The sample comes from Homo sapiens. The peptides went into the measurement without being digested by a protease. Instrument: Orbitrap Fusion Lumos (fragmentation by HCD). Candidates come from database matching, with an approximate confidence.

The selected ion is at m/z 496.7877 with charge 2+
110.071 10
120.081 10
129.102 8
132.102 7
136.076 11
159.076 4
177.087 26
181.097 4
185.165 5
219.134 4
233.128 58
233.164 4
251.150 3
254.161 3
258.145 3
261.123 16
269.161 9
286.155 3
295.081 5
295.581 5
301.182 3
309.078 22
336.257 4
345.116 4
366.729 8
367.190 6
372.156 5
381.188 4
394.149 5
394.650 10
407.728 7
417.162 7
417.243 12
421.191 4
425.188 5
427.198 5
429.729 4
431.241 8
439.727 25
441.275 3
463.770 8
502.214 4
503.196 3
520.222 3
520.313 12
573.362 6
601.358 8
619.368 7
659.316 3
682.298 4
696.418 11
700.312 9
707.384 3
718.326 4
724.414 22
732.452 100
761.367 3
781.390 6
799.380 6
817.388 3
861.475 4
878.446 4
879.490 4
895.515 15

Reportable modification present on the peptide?
No modifications to list.

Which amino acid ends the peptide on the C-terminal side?
Leucine or isoleucine (L/I)

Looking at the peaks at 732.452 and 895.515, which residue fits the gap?
gap=163.063; residue=tyrosine (Y); residue mass=163.063

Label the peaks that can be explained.
mz,ion
110.071,immonium H
132.102,y1
136.076,immonium Y
233.128,a2
251.150,y2-18
254.161,internal PR
261.123,b2
269.161,y2
366.729,y6^2+
431.241,b7^2+
601.358,internal PRPIH
696.418,a6
707.384,b6-17
724.414,b6
732.452,y6
861.475,b7
895.515,y7

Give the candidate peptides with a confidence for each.
PYPRPIHL
ID confidence: very strong

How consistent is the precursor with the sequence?
The calculated m/z comes out at 496.7874, for an error of +0.5 ppm.

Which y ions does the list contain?
y1, y2, y6 and y7.